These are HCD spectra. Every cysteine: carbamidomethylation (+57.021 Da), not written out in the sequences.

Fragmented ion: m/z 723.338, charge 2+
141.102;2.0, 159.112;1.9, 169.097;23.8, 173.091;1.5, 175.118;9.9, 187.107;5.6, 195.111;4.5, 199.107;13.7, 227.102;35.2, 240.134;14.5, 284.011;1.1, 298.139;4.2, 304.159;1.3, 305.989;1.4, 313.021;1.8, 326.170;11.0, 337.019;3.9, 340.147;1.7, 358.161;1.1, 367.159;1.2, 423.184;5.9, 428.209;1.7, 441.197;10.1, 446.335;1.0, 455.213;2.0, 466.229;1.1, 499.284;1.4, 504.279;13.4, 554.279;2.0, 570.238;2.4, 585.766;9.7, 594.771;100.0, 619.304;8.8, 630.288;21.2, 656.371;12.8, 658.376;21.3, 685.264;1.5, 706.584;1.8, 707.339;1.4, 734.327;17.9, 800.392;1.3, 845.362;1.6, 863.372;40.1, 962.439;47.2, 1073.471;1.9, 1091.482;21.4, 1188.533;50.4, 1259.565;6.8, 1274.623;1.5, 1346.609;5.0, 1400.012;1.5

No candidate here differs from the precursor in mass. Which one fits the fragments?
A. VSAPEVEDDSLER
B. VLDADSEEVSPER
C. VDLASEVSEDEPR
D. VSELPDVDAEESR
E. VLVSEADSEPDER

Final answer: A, VSAPEVEDDSLER.

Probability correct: 99%
Fragment annotation: 175.118 is y1 +R, 304.159 is y2 +E, 504.279 is y4 +SL, 619.304 is y5 +D, 734.327 is y6 +D, 863.372 is y7 +E, 962.439 is y8 +V, 1091.482 is y9 +E, 1188.533 is y10 +P, 594.771 is y10²⁺, 1259.565 is y11 +A, 630.288 is y11²⁺, 1346.609 is y12 +S, 187.107 is b2 +VS, 845.362 is y7-H2O, 423.184 is y7-H2O²⁺, 1073.471 is y9-H2O, 585.766 is y10-H2O²⁺, 169.097 is b2-H2O, 240.134 is b3-H2O, 466.229 is b5-H2O, 159.112 is a2, 199.107 is internal PE-CO, 227.102 is internal PE, 298.139 is internal APE, 326.170 is internal PEV, 340.147 is internal EVE-H2O, 358.161 is internal EVE, 455.213 is internal PEVE, 570.238 is internal PEVED, 685.264 is internal PEVEDD